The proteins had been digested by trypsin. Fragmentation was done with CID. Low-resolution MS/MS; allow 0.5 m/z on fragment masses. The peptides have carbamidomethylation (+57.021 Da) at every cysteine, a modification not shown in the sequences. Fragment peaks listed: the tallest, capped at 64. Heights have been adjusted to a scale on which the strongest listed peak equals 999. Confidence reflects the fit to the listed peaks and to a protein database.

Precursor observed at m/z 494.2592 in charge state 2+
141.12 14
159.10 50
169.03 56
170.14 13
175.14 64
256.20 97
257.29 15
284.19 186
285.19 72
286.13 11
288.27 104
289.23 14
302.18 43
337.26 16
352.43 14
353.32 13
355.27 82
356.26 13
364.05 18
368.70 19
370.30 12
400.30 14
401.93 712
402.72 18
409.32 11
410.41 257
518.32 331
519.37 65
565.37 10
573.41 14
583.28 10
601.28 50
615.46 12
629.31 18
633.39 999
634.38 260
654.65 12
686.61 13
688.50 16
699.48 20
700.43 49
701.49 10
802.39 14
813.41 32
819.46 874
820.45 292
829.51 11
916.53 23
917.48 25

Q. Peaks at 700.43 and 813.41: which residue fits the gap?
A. They sit 112.98 apart, and that matches leucine or isoleucine (L/I) (residue mass 113.08).

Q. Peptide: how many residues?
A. 8 residues in total.

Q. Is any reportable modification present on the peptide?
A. No, nothing to report.

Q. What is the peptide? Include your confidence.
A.
1. APWDMVLR, 99%

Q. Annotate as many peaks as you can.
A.
159.10: immonium W
169.03: b(2)
175.14: y(1)
288.27: y(2)
355.27: b(3)
356.26: b(3) iso1
410.41: y(6)^2
518.32: y(4)
519.37: y(4) iso1
601.28: b(5)
633.39: y(5)
634.38: y(5) iso1
700.43: b(6)
701.49: b(6) iso1
813.41: b(7)
819.46: y(6)
820.45: y(6) iso1
916.53: y(7)

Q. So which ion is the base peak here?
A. m/z: 633.39 | Ion: y(5) | Description: the last 5 residues (DMVLR), charge 1+

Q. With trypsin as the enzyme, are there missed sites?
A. None.

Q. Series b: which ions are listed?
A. b2, b3, b5, b6 and b7.